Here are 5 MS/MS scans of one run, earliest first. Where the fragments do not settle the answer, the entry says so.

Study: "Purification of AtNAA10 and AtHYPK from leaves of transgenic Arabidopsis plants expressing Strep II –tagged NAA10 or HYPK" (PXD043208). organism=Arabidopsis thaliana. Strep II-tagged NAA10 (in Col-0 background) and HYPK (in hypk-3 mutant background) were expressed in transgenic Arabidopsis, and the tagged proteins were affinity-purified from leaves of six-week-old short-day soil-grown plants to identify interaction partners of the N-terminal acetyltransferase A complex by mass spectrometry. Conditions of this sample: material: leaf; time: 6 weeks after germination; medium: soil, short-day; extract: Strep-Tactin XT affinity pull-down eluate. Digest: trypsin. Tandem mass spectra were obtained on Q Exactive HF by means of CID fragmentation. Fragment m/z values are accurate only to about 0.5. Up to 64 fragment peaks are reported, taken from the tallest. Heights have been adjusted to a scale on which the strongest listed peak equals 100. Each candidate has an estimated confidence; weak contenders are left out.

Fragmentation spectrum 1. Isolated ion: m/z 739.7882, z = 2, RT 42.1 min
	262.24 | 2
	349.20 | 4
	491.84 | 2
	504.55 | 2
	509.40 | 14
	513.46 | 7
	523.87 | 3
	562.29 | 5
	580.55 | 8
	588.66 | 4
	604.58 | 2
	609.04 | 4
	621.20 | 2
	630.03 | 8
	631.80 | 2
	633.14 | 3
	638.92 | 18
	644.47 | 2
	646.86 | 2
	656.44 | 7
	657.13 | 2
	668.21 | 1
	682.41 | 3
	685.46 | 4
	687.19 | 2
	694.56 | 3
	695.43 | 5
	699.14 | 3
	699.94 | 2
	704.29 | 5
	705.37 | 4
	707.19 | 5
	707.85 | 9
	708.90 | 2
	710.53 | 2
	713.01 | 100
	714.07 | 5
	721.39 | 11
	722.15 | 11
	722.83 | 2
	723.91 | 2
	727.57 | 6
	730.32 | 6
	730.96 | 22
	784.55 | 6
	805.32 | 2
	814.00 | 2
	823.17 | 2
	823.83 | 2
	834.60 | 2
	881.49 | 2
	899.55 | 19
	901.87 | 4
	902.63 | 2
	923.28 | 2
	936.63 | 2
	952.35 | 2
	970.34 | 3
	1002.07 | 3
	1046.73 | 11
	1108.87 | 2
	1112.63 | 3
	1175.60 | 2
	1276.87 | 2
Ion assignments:
509.40 y4
656.44 y5 +F
727.57 y6 +A
784.55 y7 +G
899.55 y8 +N[+0.9840]
1046.73 y9 +M[+15.9949]
523.87 y9 2+
638.92 y11 2+ +TE
580.55 b5
695.43 b6 +N[+0.9840]
630.03 y11-H2O 2+
562.29 b5-H2O
1112.63 b10-H2O
730.96 parent-H2O 2+
Candidates:
#1 AMTEM[+15.9949]N[+0.9840]GAFC[+57.0215]SSR (99%)
Modified residues: oxidation on M5, deamidation on N6 and carbamidomethylation on C10 | Calculated mass: 1477.5636 Da | Explained intensity: 35% | Residues the ladder does not order: A1-M2, T3-E4, C10-R13

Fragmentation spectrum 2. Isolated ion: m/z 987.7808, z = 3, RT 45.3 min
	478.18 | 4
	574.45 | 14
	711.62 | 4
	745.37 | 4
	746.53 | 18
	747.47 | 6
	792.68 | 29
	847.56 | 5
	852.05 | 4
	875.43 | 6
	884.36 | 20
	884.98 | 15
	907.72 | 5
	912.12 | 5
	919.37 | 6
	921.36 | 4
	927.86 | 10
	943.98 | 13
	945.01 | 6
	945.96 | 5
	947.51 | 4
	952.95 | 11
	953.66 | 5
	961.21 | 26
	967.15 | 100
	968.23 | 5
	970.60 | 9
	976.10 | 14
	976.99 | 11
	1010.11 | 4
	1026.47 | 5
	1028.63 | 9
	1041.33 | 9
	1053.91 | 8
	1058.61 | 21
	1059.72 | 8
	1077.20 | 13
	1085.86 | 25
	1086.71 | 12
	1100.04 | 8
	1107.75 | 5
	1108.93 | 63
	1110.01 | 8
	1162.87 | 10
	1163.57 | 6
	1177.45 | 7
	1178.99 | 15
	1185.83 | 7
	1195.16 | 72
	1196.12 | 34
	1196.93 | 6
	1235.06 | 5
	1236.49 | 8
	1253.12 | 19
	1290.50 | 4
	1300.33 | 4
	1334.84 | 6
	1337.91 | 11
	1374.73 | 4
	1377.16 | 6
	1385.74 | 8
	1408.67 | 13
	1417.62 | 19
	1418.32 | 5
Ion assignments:
1107.75 y10
1236.49 y11 +E
1337.91 y12 +T
884.36 y16 2+
952.95 y17 2+ +H
1010.11 y18 2+ +N
1058.61 y19 2+ +P
1108.93 y20 2+ +T
1195.16 y22 2+ +GD
745.37 b7
927.86 b17 2+
1085.86 b20 2+ +LSD
1334.84 b25 2+
943.98 y17-H2O 2+
1100.04 y20-H2O 2+
1177.45 b11-NH3
Candidates:
#1 KSNENGDTPNHPM[+15.9949]GQ[+0.9840]TELSDGQLEAFK (75%)

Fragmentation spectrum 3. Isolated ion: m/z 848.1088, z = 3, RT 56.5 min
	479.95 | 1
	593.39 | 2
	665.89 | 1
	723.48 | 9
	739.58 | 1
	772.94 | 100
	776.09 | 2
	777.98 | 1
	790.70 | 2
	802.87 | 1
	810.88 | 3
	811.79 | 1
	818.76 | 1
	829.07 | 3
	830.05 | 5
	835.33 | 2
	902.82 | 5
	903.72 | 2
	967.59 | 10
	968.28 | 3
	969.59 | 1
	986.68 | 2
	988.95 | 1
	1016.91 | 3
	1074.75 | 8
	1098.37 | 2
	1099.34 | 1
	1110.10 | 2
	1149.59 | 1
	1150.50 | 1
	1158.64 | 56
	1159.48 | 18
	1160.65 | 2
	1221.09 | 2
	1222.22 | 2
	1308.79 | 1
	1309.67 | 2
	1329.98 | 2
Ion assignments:
829.07 y14 2+
902.82 y15 2+ +F
1016.91 y17 2+ +VE
Candidates:
#1 INPADVEFIVNELEIEKN[+0.9840]VAER (35%)
#2 INPADVEFIVN[+0.9840]ELEIEKNVAER (20%)

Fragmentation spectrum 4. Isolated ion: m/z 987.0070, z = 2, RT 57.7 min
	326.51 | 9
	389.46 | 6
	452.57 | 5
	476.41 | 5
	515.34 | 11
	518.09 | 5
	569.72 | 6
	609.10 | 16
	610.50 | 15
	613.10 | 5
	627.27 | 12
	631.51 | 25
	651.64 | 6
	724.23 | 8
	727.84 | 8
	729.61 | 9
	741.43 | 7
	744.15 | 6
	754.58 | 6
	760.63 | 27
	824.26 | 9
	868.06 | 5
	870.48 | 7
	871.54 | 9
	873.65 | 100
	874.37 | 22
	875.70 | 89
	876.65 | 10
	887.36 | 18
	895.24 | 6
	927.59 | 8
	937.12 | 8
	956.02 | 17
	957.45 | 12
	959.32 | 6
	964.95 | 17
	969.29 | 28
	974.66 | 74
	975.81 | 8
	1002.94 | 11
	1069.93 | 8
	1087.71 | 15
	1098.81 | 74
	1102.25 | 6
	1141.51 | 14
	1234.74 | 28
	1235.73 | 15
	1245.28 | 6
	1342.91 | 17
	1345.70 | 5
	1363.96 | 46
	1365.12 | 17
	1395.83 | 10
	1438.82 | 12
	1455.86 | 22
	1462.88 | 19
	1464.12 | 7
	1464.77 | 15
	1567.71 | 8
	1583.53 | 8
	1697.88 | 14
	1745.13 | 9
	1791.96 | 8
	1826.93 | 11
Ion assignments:
389.46 y3 +IEK
631.51 y5 +LE
760.63 y6 +E
875.70 y7 +N[+0.9840]
974.66 y8 +V
1087.71 y9 +I
1234.74 y10 +F
1363.96 y11 +E
1462.88 y12 +V
873.65 y15 2+ +PAD
610.50 b6
1098.81 b10
1342.91 b12 +N[+0.9840]E
1455.86 b13 +L
1697.88 b15 +EI
1826.93 b16 +E
609.10 y10-H2O 2+
1345.70 y11-H2O
1438.82 b13-NH3
876.65 y7 13C
975.81 y8 13C
1235.73 y10 13C
1365.12 y11 13C
Candidates:
#1 INPADVEFIVN[+0.9840]ELEIEK (98%)
Modified residues: deamidation on N11 | Calculated mass: 1972.0041 Da | Explained intensity: 63% | Residues the ladder does not order: I1-N2, P3-D5

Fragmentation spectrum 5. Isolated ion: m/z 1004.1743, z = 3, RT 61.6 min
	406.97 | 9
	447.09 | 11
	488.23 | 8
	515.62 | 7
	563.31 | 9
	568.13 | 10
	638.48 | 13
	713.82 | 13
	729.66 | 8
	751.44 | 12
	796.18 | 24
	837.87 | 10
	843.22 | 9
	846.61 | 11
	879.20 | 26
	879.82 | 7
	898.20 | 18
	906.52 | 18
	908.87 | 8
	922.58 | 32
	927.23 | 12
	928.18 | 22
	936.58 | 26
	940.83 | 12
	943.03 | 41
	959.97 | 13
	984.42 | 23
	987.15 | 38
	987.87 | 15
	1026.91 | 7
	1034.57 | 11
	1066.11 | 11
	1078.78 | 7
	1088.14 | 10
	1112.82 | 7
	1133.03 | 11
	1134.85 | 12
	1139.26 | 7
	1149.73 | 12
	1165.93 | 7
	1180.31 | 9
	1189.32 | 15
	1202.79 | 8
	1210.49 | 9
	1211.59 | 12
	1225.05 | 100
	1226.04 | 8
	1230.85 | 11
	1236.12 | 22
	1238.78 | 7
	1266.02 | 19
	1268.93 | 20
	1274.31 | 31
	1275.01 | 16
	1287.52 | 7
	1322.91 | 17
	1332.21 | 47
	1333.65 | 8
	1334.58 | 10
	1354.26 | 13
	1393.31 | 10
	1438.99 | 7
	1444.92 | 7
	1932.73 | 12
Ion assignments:
1134.85 y10
568.13 y10 2+
879.20 y16 2+
1133.03 y20 2+
1189.32 y21 2+ +L
1225.05 y22 2+ +A
1274.31 y23 2+ +V
563.31 b5
987.15 b18 2+
922.58 b25 3+
1180.31 y21-H2O 2+
1322.91 y24-H2O 2+
1078.78 b20-H2O 2+
936.58 y8 or y17 2+
Candidates:
#1 GQYDVALC[+47.9847]KIDEAIAHTPTVIDLYSVK (90%)
Modified residues: trioxidation on C8 | Calculated mass: 3009.5005 Da | Explained intensity: 35% | Residues the ladder does not order: G1-D4, C8-D11, E12-T17, T19-S25, V26-K27